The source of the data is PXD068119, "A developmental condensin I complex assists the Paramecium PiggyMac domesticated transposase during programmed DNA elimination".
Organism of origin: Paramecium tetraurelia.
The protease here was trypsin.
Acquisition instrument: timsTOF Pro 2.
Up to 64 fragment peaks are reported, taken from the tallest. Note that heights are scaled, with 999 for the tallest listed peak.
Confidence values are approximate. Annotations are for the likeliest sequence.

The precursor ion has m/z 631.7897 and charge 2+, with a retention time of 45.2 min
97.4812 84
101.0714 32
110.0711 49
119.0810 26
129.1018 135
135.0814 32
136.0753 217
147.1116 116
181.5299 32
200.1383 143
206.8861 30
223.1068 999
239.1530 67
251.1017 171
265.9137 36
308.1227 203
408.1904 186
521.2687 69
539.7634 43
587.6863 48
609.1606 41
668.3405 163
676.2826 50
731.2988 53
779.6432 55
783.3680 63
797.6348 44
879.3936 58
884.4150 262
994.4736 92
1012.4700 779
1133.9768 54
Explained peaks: y1 +K = 147.1116, y3 +C(+57.02)T = 408.1904, y4 +I = 521.2687, y5 +F = 668.3405, y6 +D = 783.3680, y7 +T = 884.4150, y9 +GA = 1012.4700, b2 +SY = 251.1017, b3 +G = 308.1227, y1-H2O = 129.1018, a2 = 223.1068, Imm-Y = 136.0753
Best candidate: SYGATDFIC(+57.02)TK 99%
Modifications: carbamidomethylation on C9
Formula: C55H83N13O19S
Theoretical neutral mass: 1261.5649 Da
Error: -0.0 ppm
Intensity explained: 76%
Backbone bonds with an ion: 8 of 10
Protein: Enoyl reductase (ER) domain-containing protein (GSPATT00037594001, A0CEE0)
Location: 225-235
Protein's organism: Paramecium tetraurelia